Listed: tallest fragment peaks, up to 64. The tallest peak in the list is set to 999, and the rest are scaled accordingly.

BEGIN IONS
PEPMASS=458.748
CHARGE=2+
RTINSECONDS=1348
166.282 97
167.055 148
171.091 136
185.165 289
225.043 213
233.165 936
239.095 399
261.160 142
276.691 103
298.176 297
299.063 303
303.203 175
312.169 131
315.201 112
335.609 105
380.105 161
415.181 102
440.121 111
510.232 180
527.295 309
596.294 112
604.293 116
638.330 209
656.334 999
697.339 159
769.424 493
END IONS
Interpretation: FLESHGVK
ID confidence: 99%
PTMs: none | Chemical formula: C42H65N11O12 | Monoisotopic mass: 915.4814 Da | Matched intensity: 50% | Bond coverage: 4 of 7 | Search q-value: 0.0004 | Organism: Aquifex aeolicus | Precursor neutral mass: 915.481 Da | Order not fixed by the main ion series: S4-H5, G6-K8
Annotated peaks:
mz,ion
656.334,y6
233.165,a2
769.424,y7
527.295,y5
638.330,y6-H2O
303.203,y3
261.160,b2

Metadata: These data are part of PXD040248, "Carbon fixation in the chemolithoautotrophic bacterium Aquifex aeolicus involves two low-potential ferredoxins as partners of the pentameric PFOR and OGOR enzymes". Sample: Aquifex aeolicus. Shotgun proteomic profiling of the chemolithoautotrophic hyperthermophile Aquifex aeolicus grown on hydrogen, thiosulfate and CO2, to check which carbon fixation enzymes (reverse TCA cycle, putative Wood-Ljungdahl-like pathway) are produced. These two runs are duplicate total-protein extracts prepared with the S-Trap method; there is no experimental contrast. Proteins were digested with trypsin. Fragmentation: HCD; instrument: Q Exactive.